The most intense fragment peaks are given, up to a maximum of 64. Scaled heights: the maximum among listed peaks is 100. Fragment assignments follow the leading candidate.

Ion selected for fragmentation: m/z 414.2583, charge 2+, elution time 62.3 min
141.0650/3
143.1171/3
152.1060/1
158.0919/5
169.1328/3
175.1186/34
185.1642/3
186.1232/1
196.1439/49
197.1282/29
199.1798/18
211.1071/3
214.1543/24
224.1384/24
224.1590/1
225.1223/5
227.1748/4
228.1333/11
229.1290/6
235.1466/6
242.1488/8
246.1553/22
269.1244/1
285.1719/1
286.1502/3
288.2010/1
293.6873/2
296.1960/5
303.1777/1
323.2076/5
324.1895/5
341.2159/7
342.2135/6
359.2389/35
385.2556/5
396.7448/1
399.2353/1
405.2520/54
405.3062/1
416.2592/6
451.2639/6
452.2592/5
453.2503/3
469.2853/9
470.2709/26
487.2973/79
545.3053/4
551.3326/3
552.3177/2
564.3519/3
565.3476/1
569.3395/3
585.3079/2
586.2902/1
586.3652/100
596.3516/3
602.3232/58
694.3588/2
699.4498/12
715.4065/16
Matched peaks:
- y5, 586.3652
- y4, 487.2973
- parent-H2O++, 405.2520
- y3, 359.2389
- y1, 175.1186
- y4-NH3, 470.2709
- b2-H2O, 224.1384
- a2, 214.1543
- y2, 246.1553
- y6, 699.4498
- internal-VQ, 228.1333
- y4-H2O, 469.2853
- b2, 242.1488
- b3, 341.2159
- y2-NH3, 229.1290
- b4-H2O, 451.2639
- y3-NH3, 342.2135
- y1-NH3, 158.0919
- b3-NH3, 324.1895
- b2-NH3, 225.1223
- b3-H2O, 323.2076
- y5-NH3, 569.3395
- b5-H2O, 564.3519
- y5++, 293.6873
- y5-NH3++, 285.1719
Possible sequences:
1. QLVQIAR	0.99
Modifications: none; Formula: C36H66N12O10; Precursor error: -0.5 ppm

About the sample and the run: Protein digestion was performed with trypsin. Fragmentation: HCD; instrument: Q Exactive.